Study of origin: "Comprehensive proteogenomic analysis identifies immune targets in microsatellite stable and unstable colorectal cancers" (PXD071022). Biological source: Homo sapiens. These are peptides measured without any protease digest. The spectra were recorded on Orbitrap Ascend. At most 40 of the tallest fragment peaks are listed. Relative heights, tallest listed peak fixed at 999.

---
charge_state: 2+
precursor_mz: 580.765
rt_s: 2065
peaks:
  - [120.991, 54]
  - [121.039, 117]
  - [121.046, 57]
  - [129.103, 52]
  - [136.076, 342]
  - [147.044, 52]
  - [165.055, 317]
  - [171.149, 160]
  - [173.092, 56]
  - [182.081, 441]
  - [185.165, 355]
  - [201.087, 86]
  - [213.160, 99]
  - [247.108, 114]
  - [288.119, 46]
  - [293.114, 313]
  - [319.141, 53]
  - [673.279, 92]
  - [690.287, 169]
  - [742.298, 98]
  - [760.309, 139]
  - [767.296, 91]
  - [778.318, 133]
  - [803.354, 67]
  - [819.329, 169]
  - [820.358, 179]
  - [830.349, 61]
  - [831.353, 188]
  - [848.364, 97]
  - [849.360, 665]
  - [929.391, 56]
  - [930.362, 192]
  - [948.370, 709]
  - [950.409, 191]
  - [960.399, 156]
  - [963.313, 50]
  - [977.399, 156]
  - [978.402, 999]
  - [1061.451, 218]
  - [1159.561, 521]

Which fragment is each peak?
182.081 = y1, 319.141 = y2, 690.287 = y5, 819.329 = y6, 948.370 = y7, 1061.451 = y8, 213.160 = b2, 930.362 = y7-18, 185.165 = a2, 136.076 = imm. Y

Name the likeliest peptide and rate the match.
1. VLEENQEHY (prob. 0.99)

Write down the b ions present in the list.
b2.

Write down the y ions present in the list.
y1, y2, y5, y6, y7 and y8.

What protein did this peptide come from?
Nuclear pore complex protein Nup107 (NUP107, P57740), residues 504 to 512.

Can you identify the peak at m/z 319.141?
m/z 319.141 is y2: the last 2 residues (HY), charge 1+.